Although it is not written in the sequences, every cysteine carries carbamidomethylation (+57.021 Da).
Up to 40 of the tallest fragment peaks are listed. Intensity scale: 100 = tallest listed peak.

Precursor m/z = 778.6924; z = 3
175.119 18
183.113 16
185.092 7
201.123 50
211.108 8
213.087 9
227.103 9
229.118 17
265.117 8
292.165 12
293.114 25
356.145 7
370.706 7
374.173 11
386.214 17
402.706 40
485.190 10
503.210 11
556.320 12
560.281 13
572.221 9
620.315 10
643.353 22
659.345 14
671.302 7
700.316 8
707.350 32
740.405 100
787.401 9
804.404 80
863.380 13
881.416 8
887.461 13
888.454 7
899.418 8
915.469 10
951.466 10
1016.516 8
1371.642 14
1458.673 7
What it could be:
* EVYEYKSPEEEFPSGM(+15.99)LQR 0.90
Chemical formula: C103H152N24O36S; Bonds covered: 7 of 18; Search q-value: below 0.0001; Protein: Rho GDP-dissociation inhibitor (DPMN_025019, A0A9D4LPZ7); Protein positions: 10-28; Precursor neutral mass: 2333.055 Da
Fragment ions: 175.119 [y1 +R] | 620.315 [y5] | 707.350 [y6 +S] | 804.404 [y7 +P] | 402.706 [y7 2+] | 951.466 [y8 +F] | 229.118 [b2 +EV] | 899.418 [b7] | 556.320 [y5-CH4SO] | 643.353 [y6-CH4SO] | 740.405 [y7-CH4SO] | 370.706 [y7-CH4SO 2+] | 1016.516 [y9-CH4SO] | 211.108 [b2-H2O] | 374.173 [b3-H2O] | 503.210 [b4-H2O] | 201.123 [a2] | 185.092 [int SP] | 227.103 [int PE] | 265.117 [int YE-CO] | 292.165 [int YK] | 293.114 [int YE] | 356.145 [int PEE] | 485.190 [int PEEE]

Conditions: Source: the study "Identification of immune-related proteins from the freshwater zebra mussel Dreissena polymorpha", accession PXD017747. Source species: Dreissena polymorpha. Cleaved with trypsin. For these measurements the instrument was Q Exactive HF.